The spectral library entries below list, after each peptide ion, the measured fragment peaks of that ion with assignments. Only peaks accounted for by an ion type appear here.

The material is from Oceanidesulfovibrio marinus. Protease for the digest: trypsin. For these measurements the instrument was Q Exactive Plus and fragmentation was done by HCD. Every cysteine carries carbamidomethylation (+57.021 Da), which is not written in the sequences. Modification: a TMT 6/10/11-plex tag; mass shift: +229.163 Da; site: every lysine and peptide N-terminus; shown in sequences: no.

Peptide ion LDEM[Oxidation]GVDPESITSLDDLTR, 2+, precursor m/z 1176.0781
175.119;8 y1
230.170;10 whole tag
259.139;2 y2-NH3
276.166;2 y2
315.259;4 a1
343.254;10 b1
389.250;24 y3
430.286;2 a2
458.280;24 b2
504.277;23 y4
559.329;4 a3
587.323;11 b3
619.306;2 y5
670.361;3 b4-CH4SO
727.382;2 b5-CH4SO
734.359;3 b4
791.380;1 b5
819.419;3 y7
826.450;4 b6-CH4SO
862.454;2 a6
890.448;4 b6
920.467;4 y8
941.477;44 b7-CH4SO
987.462;2 b7-H2O
1005.475;40 b7
1033.552;1 y9
1120.583;6 y10
1144.079;100 precursor-CH4SO^2
1167.071;8 precursor-H2O^2
1231.570;2 b9
1328.671;3 y12-H2O
1346.679;61 y12
1431.679;1 b11
1461.703;5 y13
1617.795;2 y15
1619.777;1 b13
1700.825;2 y16-CH4SO
1764.821;1 y16
1829.869;2 b15-H2O
1847.862;2 b15
1893.871;1 y17
1898.899;2 b16-CH4SO
Confidence: confident, 99%

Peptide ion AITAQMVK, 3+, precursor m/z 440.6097
101.071;7 imm Q
104.053;11 imm M
200.103;2 internal-AQ
230.170;16 whole tag
238.176;2 y2^2
301.207;4 b1
359.249;2 y1-NH3
376.275;100 y1
414.291;8 b2
475.344;60 y2
497.328;11 b3-H2O
515.338;15 b3
558.382;1 a4
568.365;2 b4-H2O
586.376;13 b4
606.384;14 y3
686.439;2 a5
714.434;15 b5
717.416;3 y4-NH3
845.476;2 b6
Confidence: confident, 99%